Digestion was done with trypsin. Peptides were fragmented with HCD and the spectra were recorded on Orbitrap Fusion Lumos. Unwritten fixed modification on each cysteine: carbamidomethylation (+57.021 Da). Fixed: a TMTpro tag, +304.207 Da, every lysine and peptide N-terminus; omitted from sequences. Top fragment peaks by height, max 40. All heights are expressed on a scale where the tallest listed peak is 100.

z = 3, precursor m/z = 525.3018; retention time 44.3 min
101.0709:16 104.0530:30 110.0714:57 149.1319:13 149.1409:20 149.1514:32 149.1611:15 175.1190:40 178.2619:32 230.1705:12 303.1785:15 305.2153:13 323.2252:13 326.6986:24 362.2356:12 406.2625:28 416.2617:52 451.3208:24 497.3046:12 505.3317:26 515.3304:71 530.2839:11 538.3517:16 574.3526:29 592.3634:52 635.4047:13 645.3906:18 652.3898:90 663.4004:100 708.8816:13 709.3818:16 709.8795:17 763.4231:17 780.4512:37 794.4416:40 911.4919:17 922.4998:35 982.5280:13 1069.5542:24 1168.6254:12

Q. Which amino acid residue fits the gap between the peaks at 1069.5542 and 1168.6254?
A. That is a gap of 99.0712, so it matches valine (V) (residue mass 99.0684).

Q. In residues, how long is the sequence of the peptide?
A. 11 residues.

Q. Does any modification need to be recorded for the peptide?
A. Modifications to report: none.

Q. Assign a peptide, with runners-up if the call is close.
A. TVSAMQHVLQR
Confidence: 99%

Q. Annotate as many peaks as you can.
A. y_1 at 175.1190, y_2 at 303.1785, y_3 at 416.2617, y_4 at 515.3304, y_5 at 652.3898, y_5(2+) at 326.6986, y_6 at 780.4512, y_7 at 911.4919, y_8 at 982.5280, y_9 at 1069.5542, y_10 at 1168.6254, b_1 at 406.2625, b_2 at 505.3317, b_3 at 592.3634, b_4 at 663.4004, b_5 at 794.4416, b_6 at 922.4998, b_7(2+) at 530.2839, y_6-17 at 763.4231, b_3-18 at 574.3526, b_4-18 at 645.3906, a_4 at 635.4047, Imm-Q at 101.0709, Imm-M at 104.0530, Imm-H at 110.0714, cleaved tag at 305.2153

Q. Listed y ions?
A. y1, y2, y3, y4, y5, y6, y7, y8, y9 and y10.

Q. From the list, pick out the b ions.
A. b1, b2, b3, b4, b5, b6 and b7.

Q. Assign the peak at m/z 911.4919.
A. m/z 911.4919 = y_7; the last 7 residues (MQHVLQR), charge 1+.

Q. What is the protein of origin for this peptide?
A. Pyridoxal kinase (Pdxk, Q8K183), residues 259 to 269.